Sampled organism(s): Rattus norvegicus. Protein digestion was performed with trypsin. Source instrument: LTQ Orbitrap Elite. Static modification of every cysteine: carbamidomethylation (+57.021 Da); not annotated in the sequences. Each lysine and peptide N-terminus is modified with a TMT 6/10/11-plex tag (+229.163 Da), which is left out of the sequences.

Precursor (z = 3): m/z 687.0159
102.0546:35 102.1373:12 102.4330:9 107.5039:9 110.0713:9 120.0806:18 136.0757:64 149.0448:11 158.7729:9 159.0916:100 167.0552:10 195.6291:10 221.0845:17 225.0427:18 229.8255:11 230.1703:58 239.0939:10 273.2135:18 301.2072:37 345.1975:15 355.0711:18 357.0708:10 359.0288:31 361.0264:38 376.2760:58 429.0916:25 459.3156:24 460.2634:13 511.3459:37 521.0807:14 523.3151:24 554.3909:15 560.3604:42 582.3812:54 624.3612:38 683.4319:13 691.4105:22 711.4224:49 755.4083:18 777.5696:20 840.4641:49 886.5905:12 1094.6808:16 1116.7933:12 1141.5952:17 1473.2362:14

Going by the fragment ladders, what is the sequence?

The neutral mass calculated from the precursor m/z 687.0159 and charge 3+ is 2058.026 Da.

Beginning at water plus a proton (19.018), read the y ions from the C-terminus:
y1 376.2760: +357.2582 = K(+229.16)
y2 523.3151: +147.0391 = M(+15.99)
y3 624.3612: +101.0461 = T
y4 755.4083: +131.0471 = M
Delta mass, final y ion to intact peptide (MH+): 1303.62 = a stretch that the mass alone does not identify

b ladder, starting at 1.007 for a proton, read from the N-terminus:
b1 301.2072: +300.1999 = A with the terminal +229.16
b3 511.3459: +210.1387 = a gap that fits L/I + P (order open)
b4 582.3812: +71.0353 = A
b5 711.4224: +129.0412 = E
b6 840.4641: +129.0417 = E

Across the two ladders, b 840.4641 to the complement of y 755.4083: 464.17 = a stretch that the mass alone does not identify

Together the steps give A[gap 210.1387]AEE[gap 464.17]MTM[Oxidation]K, with each open stretch written as its mass.

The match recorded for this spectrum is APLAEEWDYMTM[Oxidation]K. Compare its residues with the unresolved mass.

PL weighs 210.137, for the gap of 210.1387.
WDY weighs 464.170, for the gap of 464.17.
The whole peptide comes to 2058.021 Da, against 2058.026 measured.

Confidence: confident, 99%
Peak assignments:
* 102.0546 = immonium E
* 136.0757 = immonium Y
* 159.0916 = immonium W
* 230.1703 = whole tag
* 273.2135 = a1+
* 301.2072 = b1+
* 376.2760 = y1+
* 459.3156 = y2-CH4SO+
* 511.3459 = b3+
* 523.3151 = y2+
* 554.3909 = a4+
* 560.3604 = y3-CH4SO+
* 582.3812 = b4+
* 624.3612 = y3+
* 683.4319 = a5+
* 711.4224 = b5+
* 755.4083 = y4+
* 840.4641 = b6+
* 1141.5952 = b8+